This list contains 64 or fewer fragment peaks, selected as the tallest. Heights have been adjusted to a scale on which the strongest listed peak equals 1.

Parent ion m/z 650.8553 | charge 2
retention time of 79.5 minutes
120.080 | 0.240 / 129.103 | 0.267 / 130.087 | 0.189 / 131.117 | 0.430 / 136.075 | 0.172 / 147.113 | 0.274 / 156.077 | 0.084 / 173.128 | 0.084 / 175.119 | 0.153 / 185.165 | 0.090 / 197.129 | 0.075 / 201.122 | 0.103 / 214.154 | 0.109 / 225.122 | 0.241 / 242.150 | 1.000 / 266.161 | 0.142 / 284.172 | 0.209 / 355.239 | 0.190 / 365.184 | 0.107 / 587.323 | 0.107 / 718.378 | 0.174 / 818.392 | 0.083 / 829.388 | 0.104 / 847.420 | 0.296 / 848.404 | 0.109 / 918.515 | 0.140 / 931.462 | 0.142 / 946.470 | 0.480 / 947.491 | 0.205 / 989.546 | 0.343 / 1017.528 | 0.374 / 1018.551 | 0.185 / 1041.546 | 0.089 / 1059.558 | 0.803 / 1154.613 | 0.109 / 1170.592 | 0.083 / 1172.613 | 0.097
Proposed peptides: {"LQLVEMPLAHK + a sodium ion in place of a proton (+21.982 Da) (site open)": "90%"}
Protein match: Serpin H1 (Serpinh1, P29457) | Protein positions: 252-262 | Species: Rattus norvegicus | Observed mass: 1299.696 Da
Labelled peaks: y1 at 147.113, y2 at 284.172, y7 at 847.420, y8 at 946.470, y9 at 1059.558, b2 at 242.150, b3 at 355.239, b9 at 1017.528, b10 at 1154.613, y1-H2O at 129.103, y1-NH3 at 130.087, y2-H2O at 266.161, y7-H2O at 829.388, y9-H2O at 1041.546, y10-NH3 at 1170.592, b2-NH3 at 225.122, b5-H2O at 587.323, a2 at 214.154, a9 at 989.546

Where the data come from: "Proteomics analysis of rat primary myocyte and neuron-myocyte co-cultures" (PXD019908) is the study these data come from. Derived from Rattus norvegicus. The study asks how sympathetic neurons affect cardiomyocyte network dynamics and conduction, using neonatal rat cardiomyocyte monocultures and sympathetic stellate neuron–cardiomyocyte co-cultures. Label-free proteomics compared co-cultures with myocyte monocultures. Only the co-culture runs are in this set. The enzyme used for digestion was trypsin. Spectra were acquired on Q Exactive.